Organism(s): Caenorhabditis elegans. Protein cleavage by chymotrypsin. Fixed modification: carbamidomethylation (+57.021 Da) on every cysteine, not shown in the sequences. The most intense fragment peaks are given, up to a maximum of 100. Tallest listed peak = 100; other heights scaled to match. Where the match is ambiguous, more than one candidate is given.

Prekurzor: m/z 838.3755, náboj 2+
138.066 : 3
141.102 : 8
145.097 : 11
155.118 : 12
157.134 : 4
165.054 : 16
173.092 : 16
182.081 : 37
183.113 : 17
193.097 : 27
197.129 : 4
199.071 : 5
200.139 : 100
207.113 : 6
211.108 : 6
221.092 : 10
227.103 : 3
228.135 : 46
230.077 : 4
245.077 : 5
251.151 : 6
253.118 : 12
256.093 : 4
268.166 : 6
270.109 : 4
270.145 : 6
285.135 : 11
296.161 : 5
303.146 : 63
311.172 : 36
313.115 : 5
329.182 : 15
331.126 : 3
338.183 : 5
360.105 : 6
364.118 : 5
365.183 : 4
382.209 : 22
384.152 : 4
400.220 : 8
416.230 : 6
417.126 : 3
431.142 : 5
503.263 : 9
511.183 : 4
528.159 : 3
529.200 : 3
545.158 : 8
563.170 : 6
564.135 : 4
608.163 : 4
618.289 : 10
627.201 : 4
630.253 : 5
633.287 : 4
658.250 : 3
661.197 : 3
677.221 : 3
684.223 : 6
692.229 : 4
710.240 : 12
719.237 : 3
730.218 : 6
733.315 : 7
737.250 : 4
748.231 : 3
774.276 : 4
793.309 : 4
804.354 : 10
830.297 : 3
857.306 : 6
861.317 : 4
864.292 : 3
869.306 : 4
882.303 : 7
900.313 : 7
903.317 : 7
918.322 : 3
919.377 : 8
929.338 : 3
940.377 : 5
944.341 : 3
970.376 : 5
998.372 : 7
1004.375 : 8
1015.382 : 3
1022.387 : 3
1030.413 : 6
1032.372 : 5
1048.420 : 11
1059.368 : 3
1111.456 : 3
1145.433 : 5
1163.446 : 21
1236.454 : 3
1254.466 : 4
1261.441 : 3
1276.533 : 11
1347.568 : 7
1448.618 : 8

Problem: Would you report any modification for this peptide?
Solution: No, none.

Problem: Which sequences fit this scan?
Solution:
#1 NITAIDEDADDSLHF (0.99)

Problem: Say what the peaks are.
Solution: 145.097 [internal TA-CO] | 173.092 [internal TA] | 200.139 [a(2)] | 211.108 [b(2)-NH3] | 228.135 [b(2)] | 245.077 [internal DE] | 251.151 [internal LH] | 285.135 [y(2)-H2O] | 303.146 [y(2)] | 311.172 [b(3)-H2O] | 329.182 [b(3)] | 338.183 [internal SLH] | 360.105 [internal DED] | 382.209 [b(4)-H2O] | 400.220 [b(4)] | 416.230 [y(3)] | 417.126 [internal DADD] | 431.142 [internal DEDA] | 503.263 [y(4)] | 618.289 [y(5)] | 733.315 [y(6)] | 804.354 [y(7)] | 919.377 [y(8)] | 1030.413 [y(9)-H2O] | 1048.420 [y(9)] | 1145.433 [y(10)-H2O] | 1163.446 [y(10)] | 1276.533 [y(11)] | 1347.568 [y(12)] | 1448.618 [y(13)]

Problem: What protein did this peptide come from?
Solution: DUF155 domain-containing protein (CELE_ZK1010.2, G5EEZ0), residues 93 to 107.

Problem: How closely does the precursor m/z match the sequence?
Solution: Calculation gives m/z 838.3759, hence an error of -0.5 ppm.